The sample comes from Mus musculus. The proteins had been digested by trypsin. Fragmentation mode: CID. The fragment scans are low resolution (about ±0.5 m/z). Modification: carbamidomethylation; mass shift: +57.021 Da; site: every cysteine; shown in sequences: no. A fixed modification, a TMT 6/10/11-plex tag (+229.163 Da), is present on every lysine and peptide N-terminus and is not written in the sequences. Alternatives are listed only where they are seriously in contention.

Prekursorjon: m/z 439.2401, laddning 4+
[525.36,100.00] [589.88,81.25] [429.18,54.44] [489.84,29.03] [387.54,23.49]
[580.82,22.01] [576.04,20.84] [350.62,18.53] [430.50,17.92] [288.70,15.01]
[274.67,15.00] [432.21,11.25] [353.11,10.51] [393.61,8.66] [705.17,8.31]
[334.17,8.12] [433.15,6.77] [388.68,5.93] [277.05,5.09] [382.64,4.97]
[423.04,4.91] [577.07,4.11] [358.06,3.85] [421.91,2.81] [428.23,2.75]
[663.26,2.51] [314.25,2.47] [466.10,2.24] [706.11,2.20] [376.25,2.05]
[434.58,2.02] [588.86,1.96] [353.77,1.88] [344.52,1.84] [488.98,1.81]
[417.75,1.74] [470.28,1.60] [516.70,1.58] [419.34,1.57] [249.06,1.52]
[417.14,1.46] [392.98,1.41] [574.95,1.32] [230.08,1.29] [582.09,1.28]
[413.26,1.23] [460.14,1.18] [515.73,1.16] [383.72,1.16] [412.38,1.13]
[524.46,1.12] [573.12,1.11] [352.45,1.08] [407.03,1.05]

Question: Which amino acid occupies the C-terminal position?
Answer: Lysine (K).

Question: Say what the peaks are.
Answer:
- y1 +K, 376.25
- y3++ +HN, 314.25
- y4++ +H, 382.64
- y5++ +V, 432.21
- y6++ +D, 489.84
- y7++ +A, 525.36
- y7+++, 350.62
- y8++ +E, 589.88
- y8+++, 393.61
- y9++ +F, 663.26
- b2 +QA, 429.18
- b3 +F, 576.04
- b4 +E, 705.17
- b4++, 353.11
- y8-H2O++, 580.82
- y5+++ or b3++, 288.70
- b3 isotope, 577.07
- b4 isotope, 706.11

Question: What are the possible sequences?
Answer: QAFEADVHHNK
Probability: 0.99
Lower-ranked matches: -

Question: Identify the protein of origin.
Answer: MAGUK p55 subfamily member 3 (Mpp3, O88910), residues 440 to 450.

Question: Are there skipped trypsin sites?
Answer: None present.